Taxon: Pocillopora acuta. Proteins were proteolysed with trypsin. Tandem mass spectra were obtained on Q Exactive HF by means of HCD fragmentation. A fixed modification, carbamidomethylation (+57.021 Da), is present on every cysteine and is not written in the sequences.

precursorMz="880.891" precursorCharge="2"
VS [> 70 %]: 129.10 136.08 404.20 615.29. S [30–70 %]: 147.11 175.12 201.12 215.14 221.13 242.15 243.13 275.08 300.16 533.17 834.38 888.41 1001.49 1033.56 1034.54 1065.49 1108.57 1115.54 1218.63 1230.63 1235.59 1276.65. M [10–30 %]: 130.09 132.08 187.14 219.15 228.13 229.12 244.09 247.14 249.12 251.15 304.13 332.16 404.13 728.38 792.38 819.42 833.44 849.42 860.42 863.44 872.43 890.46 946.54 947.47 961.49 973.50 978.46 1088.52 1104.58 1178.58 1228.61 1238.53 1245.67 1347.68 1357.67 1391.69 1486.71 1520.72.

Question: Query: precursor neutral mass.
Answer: It is 1759.767 Da, since (m/z − 1.00728) × 2 gives that value.

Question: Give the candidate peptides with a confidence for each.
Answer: NCEEINLCLPNPCK (very strong)

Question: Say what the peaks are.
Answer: y5 at 615.29 | y1-H2O at 129.10 | y3 at 404.20 | y9 at 1115.54 | b2 at 275.08 | y1 at 147.11 | y7 at 888.41 | b4 at 533.17 | y8 at 1001.49 | y6 at 728.38 | b3 at 404.13 | y11 at 1357.67 | y1-NH3 at 130.09 | y10 at 1228.61 | y12 at 1486.71

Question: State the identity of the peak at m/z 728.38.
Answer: It is y6 at m/z 728.38: the last 6 residues (LPNPCK), charge 1+.